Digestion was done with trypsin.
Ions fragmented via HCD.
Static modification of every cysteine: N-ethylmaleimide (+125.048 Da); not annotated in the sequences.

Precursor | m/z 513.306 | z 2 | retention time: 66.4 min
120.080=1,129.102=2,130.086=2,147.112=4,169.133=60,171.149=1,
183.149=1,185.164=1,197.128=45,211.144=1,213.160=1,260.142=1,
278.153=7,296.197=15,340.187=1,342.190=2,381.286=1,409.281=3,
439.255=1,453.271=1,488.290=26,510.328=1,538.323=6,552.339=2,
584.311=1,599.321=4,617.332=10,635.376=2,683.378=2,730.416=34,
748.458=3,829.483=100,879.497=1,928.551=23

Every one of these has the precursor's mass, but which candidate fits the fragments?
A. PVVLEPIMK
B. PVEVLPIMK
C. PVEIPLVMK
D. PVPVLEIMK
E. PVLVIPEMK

Result: A, PVVLEPIMK. Ion types: b and y; matched: 14 for A, 10 for B, 8 for C, 8 for D and 9 for E.

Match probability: 99%
Fragment ions:
  129.102 y_1-H2O
  130.086 y_1-NH3
  147.112 y_1
  169.133 a_2
  183.149 int. PI-CO
  185.164 int. VL-CO
  197.128 b_2
  211.144 int. PI
  213.160 int. VL
  260.142 y_2-H2O
  278.153 y_2
  296.197 b_3
  340.187 int. LEP
  381.286 a_4
  409.281 b_4
  439.255 int. VLEP
  453.271 int. LEPI
  488.290 y_4
  510.328 a_5
  538.323 b_5
  599.321 y_5-H2O
  617.332 y_5
  635.376 b_6
  730.416 y_6
  748.458 b_7
  829.483 y_7
  879.497 b_8
  928.551 y_8